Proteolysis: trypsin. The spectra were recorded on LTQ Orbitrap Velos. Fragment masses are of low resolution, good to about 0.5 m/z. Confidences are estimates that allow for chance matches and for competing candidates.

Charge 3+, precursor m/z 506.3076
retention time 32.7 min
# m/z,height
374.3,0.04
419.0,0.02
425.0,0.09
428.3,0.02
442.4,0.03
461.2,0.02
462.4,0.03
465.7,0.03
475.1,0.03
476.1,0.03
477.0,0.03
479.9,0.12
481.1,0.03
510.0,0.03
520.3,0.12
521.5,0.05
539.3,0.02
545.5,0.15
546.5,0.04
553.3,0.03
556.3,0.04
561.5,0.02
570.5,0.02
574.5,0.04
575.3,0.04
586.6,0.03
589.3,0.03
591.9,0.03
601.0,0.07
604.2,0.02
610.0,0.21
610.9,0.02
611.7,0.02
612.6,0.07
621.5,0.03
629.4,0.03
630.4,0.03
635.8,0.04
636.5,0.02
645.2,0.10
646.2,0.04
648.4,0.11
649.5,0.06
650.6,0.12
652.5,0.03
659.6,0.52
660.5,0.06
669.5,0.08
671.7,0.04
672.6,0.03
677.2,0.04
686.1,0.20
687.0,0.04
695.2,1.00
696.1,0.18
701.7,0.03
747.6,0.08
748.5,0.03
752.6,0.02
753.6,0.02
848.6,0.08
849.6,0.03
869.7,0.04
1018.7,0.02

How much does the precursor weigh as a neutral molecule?
With 1.00728 as the proton mass, (m/z − 1.00728) × 3 = 1515.901 Da.

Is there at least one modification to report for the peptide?
No, there is none to report.

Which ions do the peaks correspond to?
- y4, 520.3
- y5 +K, 648.4
- y6 +V, 747.6
- y7 +T, 848.6
- y7++, 425.0
- y9 +GL, 1018.7
- y10++ +A, 545.5
- y11++ +E, 610.0
- y12++ +V, 659.6
- y13++ +A, 695.2
- b4, 428.3
- b6 +AG, 556.3
- b7 +L, 669.5
- b12++, 629.4
- y5-H2O, 630.4
- y12-H2O++, 650.6
- b13++ or y13-H2O++, 686.1
- y4 isotope, 521.5
- y5 isotope, 649.5
- y6 isotope, 748.5
- y7 isotope, 849.6

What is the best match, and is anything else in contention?
#1 KAVEAGLTVKPYIK (confidence 99%)

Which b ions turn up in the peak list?
b4, b6, b7 and b12.